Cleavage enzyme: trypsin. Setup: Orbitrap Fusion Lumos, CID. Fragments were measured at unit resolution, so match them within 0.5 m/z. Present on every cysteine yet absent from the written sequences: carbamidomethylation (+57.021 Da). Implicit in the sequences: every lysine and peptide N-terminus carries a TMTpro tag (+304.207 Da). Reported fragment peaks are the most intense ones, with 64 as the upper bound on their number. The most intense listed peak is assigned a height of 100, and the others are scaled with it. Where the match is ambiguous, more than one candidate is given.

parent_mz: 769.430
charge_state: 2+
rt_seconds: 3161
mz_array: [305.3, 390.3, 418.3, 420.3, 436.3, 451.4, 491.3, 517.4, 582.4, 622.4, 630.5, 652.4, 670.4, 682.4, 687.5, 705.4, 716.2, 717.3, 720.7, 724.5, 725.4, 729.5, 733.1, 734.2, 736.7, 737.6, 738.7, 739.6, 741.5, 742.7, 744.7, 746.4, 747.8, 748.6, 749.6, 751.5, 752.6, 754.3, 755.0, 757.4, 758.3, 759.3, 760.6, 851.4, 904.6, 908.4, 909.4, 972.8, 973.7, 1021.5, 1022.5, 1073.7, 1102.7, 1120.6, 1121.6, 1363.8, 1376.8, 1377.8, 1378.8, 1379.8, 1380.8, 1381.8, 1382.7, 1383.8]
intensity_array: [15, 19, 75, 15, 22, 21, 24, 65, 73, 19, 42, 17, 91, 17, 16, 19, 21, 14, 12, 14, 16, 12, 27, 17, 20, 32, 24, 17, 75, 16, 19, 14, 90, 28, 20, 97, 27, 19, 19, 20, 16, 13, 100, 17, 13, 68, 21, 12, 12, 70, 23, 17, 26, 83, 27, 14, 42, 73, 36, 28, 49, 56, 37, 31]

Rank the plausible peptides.
LVIGGTQESSSR
ID confidence: confident, 99%
Lower-ranked matches: none found

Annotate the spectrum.
390.3 -> a1; 418.3 -> b1; 436.3 -> y4; 517.4 -> b2; 630.5 -> b3; 687.5 -> b4; 760.6 -> p-18^2; 851.4 -> y8; 908.4 -> y9; 909.4 -> y9+i; 1021.5 -> y10; 1022.5 -> y10+i; 1102.7 -> b8; 1120.6 -> y11; 1121.6 -> y11+i; 1363.8 -> b11

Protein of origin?
RGD1309543 protein (Ppp1r18, G3V629), residues 154 to 165 (shared; other genes: 1).

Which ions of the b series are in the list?
b1, b2, b3, b4, b8 and b11.